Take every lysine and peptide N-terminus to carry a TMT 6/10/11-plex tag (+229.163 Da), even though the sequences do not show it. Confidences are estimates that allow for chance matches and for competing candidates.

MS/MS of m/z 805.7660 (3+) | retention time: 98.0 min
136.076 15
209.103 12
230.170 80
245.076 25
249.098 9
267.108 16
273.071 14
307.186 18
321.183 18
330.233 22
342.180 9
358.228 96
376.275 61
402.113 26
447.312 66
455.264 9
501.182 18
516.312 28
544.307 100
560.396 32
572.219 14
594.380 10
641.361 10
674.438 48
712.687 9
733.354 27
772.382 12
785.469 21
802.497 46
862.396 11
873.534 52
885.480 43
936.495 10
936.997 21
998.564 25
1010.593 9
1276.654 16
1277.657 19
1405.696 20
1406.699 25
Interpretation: QWPPFLYDEHAQNLAK [secure]
Modifications: only the fixed ones
Formula: C108[13C]8H169N25[15N]2O29
Calculated mass: 2414.2789 Da
Precursor mass error: -1.1 ppm
Share of listed intensity explained: 87%
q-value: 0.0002
Source protein: LD24696p (Ar4, Q7JVH6)
Taxon: Drosophila melanogaster
Ion assignments: imm Y 136.076; int(HA) 209.103; intact tag 230.170; int(DE) 245.076; int(EH-H2O) 249.098; int(EH) 267.108; a1 330.233; int(PPF) 342.180; b1 358.228; y1 376.275; y2 447.312; int(PPFL) 455.264; a2 516.312; b2 544.307; y3 560.396; b3 641.361; y4 674.438; int(PPFLYD) 733.354; y5-NH3 785.469; y5 802.497; y6 873.534; b5 885.480; y14(2+) 936.495; y14(2+) M+1 936.997; b6 998.564; y7 1010.593; b8 1276.654; b8 M+1 1277.657; b9 1405.696; b9 M+1 1406.699

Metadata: The material is from Drosophila melanogaster. The protease used was trypsin. Fragmentation was carried out by HCD, with Orbitrap Fusion as the instrument.